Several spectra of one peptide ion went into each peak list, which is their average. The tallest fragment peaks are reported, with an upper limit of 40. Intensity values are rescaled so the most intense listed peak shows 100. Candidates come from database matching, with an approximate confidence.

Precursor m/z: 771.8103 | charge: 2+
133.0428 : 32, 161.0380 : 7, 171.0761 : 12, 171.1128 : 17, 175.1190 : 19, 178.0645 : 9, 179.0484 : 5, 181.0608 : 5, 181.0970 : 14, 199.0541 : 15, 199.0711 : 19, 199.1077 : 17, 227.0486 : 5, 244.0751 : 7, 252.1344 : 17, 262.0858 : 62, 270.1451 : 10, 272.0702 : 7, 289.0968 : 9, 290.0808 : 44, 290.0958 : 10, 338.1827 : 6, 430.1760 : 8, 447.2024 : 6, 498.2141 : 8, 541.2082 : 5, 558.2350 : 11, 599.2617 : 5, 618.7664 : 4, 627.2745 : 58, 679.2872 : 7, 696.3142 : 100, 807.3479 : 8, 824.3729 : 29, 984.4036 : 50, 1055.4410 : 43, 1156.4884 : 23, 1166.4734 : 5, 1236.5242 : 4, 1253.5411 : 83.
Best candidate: C(cam)EPTAC(cam)QPTC(cam)YR - confident, 99%
Mods: carbamidomethylation on C1, carbamidomethylation on C6 and carbamidomethylation on C10 | Theoretical neutral mass: 1541.6061 Da | Intensity explained: 87% | From protein: Keratin-associated protein 11-1 (KRTAP11-1, Q8IUC1) | Species: Homo sapiens | Order not shown by the fragments: C1-E2
Marked peaks: 133.0428: a1, 171.1128: int. PT-CO, 175.1190: y1, 181.0970: int. PT-H2O, 199.1077: int. PT, 252.1344: int. PTA-H2O, 262.0858: a2, 270.1451: int. PTA, 272.0702: b2-H2O, 289.0968: int. C(cam)Q, 290.0808: b2, 338.1827: y2, 430.1760: int. PTAC(cam), 498.2141: y3, 541.2082: b5-H2O, 558.2350: int. PTAC(cam)Q, 599.2617: y4, 618.7664: y10-NH3²⁺, 627.2745: y10²⁺, 679.2872: y5-NH3, 696.3142: y5, 807.3479: y6-NH3, 824.3729: y6, 984.4036: y7, 1055.4410: y8, 1156.4884: y9, 1236.5242: y10-NH3, 1253.5411: y10

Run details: organism=Homo sapiens. Precursors were fragmented using HCD.